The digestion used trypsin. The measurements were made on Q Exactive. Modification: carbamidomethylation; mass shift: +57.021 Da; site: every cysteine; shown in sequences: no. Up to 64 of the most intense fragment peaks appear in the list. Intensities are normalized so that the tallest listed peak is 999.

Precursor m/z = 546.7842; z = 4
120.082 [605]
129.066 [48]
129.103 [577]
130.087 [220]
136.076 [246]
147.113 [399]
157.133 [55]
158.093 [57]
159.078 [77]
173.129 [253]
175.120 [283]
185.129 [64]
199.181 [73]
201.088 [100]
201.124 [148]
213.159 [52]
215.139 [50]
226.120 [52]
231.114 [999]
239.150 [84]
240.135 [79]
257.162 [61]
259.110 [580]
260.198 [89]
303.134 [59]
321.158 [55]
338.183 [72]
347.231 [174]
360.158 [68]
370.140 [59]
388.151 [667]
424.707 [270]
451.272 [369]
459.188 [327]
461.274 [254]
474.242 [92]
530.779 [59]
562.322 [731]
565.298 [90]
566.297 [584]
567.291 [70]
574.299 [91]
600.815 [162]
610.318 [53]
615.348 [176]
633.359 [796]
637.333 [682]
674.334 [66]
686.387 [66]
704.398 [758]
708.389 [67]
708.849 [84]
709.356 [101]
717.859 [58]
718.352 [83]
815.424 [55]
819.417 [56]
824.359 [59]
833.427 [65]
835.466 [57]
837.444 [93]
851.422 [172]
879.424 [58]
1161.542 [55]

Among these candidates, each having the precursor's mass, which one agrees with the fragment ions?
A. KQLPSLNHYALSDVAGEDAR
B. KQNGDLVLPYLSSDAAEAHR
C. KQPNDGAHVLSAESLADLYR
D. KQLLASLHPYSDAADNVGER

Option C. Matched b and y ion counts: 3 for A, 3 for B, 13 for C and 3 for D.

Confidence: almost certain
Annotated peaks: 175.120 [y1 +R], 338.183 [y2 +Y], 451.272 [y3 +L], 566.297 [y4 +D], 637.333 [y5 +A], 837.444 [y7 +SL], 257.162 [b2 +KQ], 424.707 [b8(2+)], 474.242 [b9(2+) +V], 530.779 [b10(2+) +L], 574.299 [b11(2+) +S], 674.334 [b13(2+) +AE], 717.859 [b14(2+) +S], 158.093 [y1-NH3], 321.158 [y2-NH3], 610.318 [y11-H2O(2+)], 239.150 [b2-H2O], 240.135 [b2-NH3], 226.120 [b4-NH3(2+)], 565.298 [b11-H2O(2+)], 600.815 [b12-H2O(2+)], 708.849 [b14-H2O(2+)], 136.076 [imm(Y)], 709.356 [b14-H2O(2+) 13C]